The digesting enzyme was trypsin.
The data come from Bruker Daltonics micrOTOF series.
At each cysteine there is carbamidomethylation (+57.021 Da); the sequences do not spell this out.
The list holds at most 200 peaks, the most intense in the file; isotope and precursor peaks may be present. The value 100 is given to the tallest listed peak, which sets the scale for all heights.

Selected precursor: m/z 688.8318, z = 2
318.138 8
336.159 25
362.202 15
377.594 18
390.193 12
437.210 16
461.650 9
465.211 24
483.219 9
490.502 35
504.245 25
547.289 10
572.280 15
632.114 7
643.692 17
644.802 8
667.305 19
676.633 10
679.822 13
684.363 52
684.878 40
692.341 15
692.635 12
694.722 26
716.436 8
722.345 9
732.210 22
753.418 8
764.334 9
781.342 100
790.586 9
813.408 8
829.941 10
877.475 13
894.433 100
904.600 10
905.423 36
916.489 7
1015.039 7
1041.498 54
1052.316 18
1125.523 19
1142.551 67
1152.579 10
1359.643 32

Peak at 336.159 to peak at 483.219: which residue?
The match is phenylalanine (F): gap 147.060, residue mass 147.068.

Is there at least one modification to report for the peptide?
No modifications to list.

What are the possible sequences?
- AYTFINYNADGK (prob. 99%)

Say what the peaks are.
{"336.159": "b3", "390.193": "y4", "465.211": "b4-H2O", "483.219": "b4", "504.245": "y5", "644.802": "y11-NH3++", "667.305": "y6", "679.822": "precursor-H2O++", "692.341": "b6-H2O", "764.334": "y7-NH3", "781.342": "y7", "894.433": "y8", "1041.498": "y9", "1125.523": "y10-NH3", "1142.551": "y10"}

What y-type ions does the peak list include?
y4, y5, y6, y7, y8, y9 and y10.